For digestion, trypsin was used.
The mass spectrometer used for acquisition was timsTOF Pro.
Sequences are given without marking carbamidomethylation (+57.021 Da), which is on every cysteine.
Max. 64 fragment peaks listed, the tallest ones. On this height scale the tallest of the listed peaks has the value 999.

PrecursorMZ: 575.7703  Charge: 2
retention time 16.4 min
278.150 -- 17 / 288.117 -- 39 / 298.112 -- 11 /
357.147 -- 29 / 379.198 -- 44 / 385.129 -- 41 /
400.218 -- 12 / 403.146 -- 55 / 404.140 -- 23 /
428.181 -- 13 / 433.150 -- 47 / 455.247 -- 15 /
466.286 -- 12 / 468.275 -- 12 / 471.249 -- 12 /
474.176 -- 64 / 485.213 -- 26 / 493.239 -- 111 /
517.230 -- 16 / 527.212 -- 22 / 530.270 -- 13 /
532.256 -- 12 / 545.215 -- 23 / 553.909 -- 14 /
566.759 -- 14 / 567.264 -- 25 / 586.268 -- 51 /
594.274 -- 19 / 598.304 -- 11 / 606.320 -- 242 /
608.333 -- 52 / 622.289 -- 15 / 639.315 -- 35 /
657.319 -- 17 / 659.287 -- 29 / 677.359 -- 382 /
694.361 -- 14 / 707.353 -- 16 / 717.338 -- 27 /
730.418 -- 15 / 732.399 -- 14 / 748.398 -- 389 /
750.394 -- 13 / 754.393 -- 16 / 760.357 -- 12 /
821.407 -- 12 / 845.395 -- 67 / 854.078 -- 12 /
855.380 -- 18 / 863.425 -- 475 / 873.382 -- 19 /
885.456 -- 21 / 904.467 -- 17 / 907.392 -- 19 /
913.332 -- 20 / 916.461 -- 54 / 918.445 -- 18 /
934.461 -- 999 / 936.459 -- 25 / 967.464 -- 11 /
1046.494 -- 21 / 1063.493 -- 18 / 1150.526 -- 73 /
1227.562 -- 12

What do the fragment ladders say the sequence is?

Precursor record: m/z 575.7703 | charge 2+ | neutral mass 1149.526 Da.

y series, read from the C-terminus, beginning at water plus a proton (19.018):
y2 278.150: +259.132 = perhaps K + M (order unknown)
y3 379.198: +101.048 = T
y4 493.239: +114.041 = N
y5 606.320: +113.081 = L/I
y6 677.359: +71.039 = A
y7 748.398: +71.039 = A
y8 863.425: +115.027 = D
y9 934.461: +71.036 = A
y10 1063.493: +129.032 = E
MH+ - last y ion: 87.04 = S

b ladder from the N-terminus, baseline proton = 1.007:
b? 288.117: +287.110 = perhaps T + W (order unknown)
b? 403.146: +115.029 = D
b? 474.176: +71.030 = A
b? 545.215: +71.039 = A
b? 873.382: +328.167 = residues left unassigned
Going from the last b ion to the whole peptide (MH+ minus water): 259.14 = perhaps K + M (order unknown)

These steps get as far as SEADAALNT<gap 259.132>, leaving the gaps open. Mass does not tell L from I, so L stands for either.

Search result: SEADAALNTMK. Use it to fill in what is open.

- MK: calculated 259.135, observed 259.132
Total: 1149.534 Da calculated, 1149.526 Da from the precursor.

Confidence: 0.99
Peak labels:
278.150,y2
379.198,y3
493.239,y4
606.320,y5
677.359,y6
748.398,y7
863.425,y8
934.461,y9
1063.493,y10
532.256,y10++
288.117,b3
403.146,b4
474.176,b5
545.215,b6
873.382,b9
845.395,y8-H2O
916.461,y9-H2O
1046.494,y10-NH3
385.129,b4-H2O
527.212,b6-H2O
855.380,b9-H2O
566.759,precursor-H2O++
567.264,precursor-NH3++
1150.526,precursor
400.218,int(ALNT)